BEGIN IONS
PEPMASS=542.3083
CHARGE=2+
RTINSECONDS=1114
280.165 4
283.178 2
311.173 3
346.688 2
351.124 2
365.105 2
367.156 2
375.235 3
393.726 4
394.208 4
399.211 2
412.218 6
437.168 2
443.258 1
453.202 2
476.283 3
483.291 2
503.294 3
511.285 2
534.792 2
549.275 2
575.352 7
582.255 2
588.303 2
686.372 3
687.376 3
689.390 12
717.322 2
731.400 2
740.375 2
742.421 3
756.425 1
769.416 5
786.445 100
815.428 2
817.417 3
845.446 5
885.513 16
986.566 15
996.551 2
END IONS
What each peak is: 280.165 b3-H2O, 311.173 internal-VPN, 375.235 y3, 393.726 y7²⁺, 412.218 internal-TVPN, 443.258 y8²⁺, 476.283 y4, 511.285 internal-PNVTV, 575.352 y5, 689.390 y6, 769.416 y7-NH3, 786.445 y7, 885.513 y8, 986.566 y9
Peptide candidates:
* PTVPNVTVTR | very high
Formula: C47H82N14O15
Share of listed intensity explained: 76%
Cleavages seen: 7 of 9
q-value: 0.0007
Measured neutral mass: 1082.602 Da

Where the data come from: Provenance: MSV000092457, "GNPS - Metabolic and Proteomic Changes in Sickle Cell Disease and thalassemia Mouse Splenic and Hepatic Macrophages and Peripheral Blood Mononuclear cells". This one is from Mus musculus. Experimental condition: material: spleen macrophages; health: beta-thalassemia; genotype: Hbbth3/+ (heterozygous beta1/beta2 globin deletion). The peptides come from proteins digested with trypsin. Data acquired on timsTOF Pro 2.